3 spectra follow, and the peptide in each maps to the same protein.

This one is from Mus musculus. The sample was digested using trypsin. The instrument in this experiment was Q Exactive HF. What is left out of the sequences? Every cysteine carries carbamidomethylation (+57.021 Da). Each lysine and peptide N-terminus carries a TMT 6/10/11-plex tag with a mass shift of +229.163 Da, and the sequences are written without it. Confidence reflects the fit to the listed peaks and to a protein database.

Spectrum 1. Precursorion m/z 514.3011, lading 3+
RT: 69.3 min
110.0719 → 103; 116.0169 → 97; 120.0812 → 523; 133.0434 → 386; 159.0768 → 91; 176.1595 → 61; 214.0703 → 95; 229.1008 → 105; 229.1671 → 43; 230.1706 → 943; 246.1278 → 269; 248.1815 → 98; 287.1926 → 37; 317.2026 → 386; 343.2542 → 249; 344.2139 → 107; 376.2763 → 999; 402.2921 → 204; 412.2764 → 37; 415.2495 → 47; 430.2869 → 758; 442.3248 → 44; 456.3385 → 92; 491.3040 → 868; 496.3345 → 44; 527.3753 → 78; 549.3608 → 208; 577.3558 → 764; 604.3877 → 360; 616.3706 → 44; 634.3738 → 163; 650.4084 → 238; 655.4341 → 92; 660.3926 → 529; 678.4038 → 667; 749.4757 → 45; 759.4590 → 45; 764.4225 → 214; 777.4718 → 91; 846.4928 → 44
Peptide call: SIFTVCLDK, probability 0.99
Annotation: 376.2763 y1; 491.3040 y2; 604.3877 y3; 764.4225 y4; 317.2026 b1; 430.2869 b2; 577.3558 b3; 678.4038 b4; 777.4718 b5; 412.2764 b2-H2O; 660.3926 b4-H2O; 759.4590 b5-H2O; 402.2921 a2; 549.3608 a3; 650.4084 a4; 749.4757 a5; 120.0812 imm(F); 133.0434 imm(C(cam)); 230.1706 tag ion

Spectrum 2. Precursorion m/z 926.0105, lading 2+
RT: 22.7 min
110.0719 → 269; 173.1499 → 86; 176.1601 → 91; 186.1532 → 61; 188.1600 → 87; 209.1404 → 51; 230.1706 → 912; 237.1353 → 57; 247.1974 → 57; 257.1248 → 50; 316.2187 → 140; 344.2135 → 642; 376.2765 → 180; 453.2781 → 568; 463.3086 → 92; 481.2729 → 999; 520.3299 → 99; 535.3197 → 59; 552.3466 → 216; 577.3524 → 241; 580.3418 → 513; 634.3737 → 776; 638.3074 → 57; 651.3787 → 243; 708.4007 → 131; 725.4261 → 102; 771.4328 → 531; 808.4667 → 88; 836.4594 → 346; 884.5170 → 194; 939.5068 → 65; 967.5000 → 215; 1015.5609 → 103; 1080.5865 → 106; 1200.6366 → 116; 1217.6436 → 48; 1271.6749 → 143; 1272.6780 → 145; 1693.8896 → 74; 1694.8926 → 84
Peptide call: NHVAGQMLHGGGSK, probability 0.99
Annotation: 376.2765 y1; 463.3086 y2; 520.3299 y3; 577.3524 y4; 634.3737 y5; 771.4328 y6; 884.5170 y7; 1015.5609 y8; 1200.6366 y10; 1271.6749 y11; 344.2135 b1; 481.2729 b2; 580.3418 b3; 651.3787 b4; 708.4007 b5; 836.4594 b6; 967.5000 b7; 1080.5865 b8; 1217.6436 b9; 316.2187 a1; 453.2781 a2; 552.3466 a3; 808.4667 a6; 939.5068 a7; 209.1404 internal HV-CO; 237.1353 internal HV; 257.1248 internal AGQ; 110.0719 imm(H); 230.1706 tag ion; 1272.6780 y11 iso1

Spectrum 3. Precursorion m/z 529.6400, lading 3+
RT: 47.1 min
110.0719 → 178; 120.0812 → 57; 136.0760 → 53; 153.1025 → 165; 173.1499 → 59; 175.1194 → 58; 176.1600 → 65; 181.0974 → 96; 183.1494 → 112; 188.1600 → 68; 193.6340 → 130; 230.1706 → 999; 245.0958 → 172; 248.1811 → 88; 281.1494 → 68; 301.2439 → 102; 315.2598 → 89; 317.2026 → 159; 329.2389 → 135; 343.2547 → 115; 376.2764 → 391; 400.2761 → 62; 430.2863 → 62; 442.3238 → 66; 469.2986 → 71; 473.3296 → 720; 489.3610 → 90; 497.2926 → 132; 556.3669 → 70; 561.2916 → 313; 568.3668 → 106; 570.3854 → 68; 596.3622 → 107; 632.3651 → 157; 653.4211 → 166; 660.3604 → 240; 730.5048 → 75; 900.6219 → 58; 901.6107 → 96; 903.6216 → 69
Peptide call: SPM[Oxidation]VPLPM[Oxidation]PK, probability 0.99
Annotation: 376.2764 y1; 473.3296 y2; 317.2026 b1; 561.2916 b3; 660.3604 b4; 556.3669 y3-CH4SO; 653.4211 y4-CH4SO; 497.2926 b3-CH4SO; 596.3622 b4-CH4SO; 632.3651 a4; 230.1706 tag ion

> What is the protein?
Carnitine O-acetyltransferase (Crat, P47934).

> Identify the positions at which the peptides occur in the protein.
SIFTVCLDK (282-290), NHVAGQMLHGGGSK (302-315), SPMVPLPMPK (370-379).

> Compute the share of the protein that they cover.
Coverage by residue: 33 of 626 (5%).